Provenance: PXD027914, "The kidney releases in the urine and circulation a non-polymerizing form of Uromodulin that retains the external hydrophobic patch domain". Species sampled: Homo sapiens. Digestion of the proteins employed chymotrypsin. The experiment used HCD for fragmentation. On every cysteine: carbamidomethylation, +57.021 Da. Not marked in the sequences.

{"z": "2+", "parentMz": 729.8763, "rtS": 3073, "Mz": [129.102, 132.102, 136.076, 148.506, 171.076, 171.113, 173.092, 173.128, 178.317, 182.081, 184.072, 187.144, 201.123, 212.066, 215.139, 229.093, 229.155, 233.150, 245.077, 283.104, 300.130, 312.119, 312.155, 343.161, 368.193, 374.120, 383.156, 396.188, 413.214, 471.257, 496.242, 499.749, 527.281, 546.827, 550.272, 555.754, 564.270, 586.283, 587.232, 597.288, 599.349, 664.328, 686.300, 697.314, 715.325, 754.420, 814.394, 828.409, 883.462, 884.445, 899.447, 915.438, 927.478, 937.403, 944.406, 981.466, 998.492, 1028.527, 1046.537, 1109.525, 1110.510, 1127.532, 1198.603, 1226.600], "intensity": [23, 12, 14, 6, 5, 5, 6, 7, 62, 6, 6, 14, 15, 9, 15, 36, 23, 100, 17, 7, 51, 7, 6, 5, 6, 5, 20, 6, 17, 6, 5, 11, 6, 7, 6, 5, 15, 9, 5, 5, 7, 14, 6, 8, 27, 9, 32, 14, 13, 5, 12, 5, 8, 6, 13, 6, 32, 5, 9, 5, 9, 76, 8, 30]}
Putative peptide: NNAIKGGVEDEVTL [near certain]
Mods: none
Precursor error: +1.3 ppm
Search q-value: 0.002
From protein: Alpha-2-macroglobulin (A2M, P01023)
Position in protein: 1088-1101
Protein's organism: Homo sapiens
Stretches of unproven order: K5-V8
Annotated peaks: 132.102 -> y1+, 173.128 -> internal VT-CO, 201.123 -> internal VT, 212.066 -> b2-NH3+, 215.139 -> y2-H2O+, 229.093 -> b2+, 233.150 -> y2+, 245.077 -> internal ED, 283.104 -> b3-NH3+, 300.130 -> b3+, 343.161 -> internal GGVE, 374.120 -> internal EDE, 396.188 -> b4-NH3+, 413.214 -> b4+, 499.749 -> b10++, 555.754 -> b11-NH3++, 564.270 -> b11++, 664.328 -> b13++, 754.420 -> b8+, 883.462 -> b9+, 981.466 -> b10-NH3+, 998.492 -> b10+, 1028.527 -> y10-H2O+, 1046.537 -> y10+, 1109.525 -> b11-H2O+, 1110.510 -> b11-NH3+, 1127.532 -> b11+, 1198.603 -> a12+, 1226.600 -> b12+